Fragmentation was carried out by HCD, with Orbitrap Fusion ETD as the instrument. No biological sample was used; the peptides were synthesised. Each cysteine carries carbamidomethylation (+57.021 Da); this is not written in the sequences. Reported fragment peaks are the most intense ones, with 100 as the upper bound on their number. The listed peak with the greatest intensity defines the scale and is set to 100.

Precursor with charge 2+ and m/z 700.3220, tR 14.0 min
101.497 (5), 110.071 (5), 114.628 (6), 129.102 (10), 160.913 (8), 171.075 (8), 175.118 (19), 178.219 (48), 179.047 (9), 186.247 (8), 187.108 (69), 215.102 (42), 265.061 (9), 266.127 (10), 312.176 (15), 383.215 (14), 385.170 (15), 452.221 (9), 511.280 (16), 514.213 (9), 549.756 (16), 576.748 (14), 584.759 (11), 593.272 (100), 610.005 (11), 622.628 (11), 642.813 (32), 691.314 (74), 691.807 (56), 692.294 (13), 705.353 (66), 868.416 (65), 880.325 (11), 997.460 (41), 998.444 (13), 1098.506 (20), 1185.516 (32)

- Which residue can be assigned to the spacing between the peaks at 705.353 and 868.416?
  The difference is 163.063, which corresponds to tyrosine (Y), residue mass 163.063.

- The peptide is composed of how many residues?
  It contains 12 residues.

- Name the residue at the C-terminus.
  Arginine (R).

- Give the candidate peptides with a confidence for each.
  DVSTEYGHQAHR, 0.99

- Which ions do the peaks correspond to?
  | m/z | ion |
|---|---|
| 110.071 | H immonium |
| 175.118 | y1 |
| 187.108 | a2 |
| 215.102 | b2 |
| 266.127 | int. HQ |
| 312.176 | y2 |
| 383.215 | y3 |
| 385.170 | b4-H2O |
| 514.213 | b5-H2O |
| 549.756 | y9^2 |
| 584.759 | y10-NH3^2 |
| 593.272 | y10^2 |
| 642.813 | y11^2 |
| 691.314 | p-H2O^2 |
| 691.807 | p-NH3^2 |
| 705.353 | y6 |
| 868.416 | y7 |
| 997.460 | y8 |
| 1098.506 | y9 |

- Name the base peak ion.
  Ion: y10^2. m/z: 593.272. Corresponds to the last 10 residues (STEYGHQAHR), charge 2+.

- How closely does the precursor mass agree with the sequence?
  The calculated m/z equals 700.3211; accordingly, the error equals +1.3 ppm.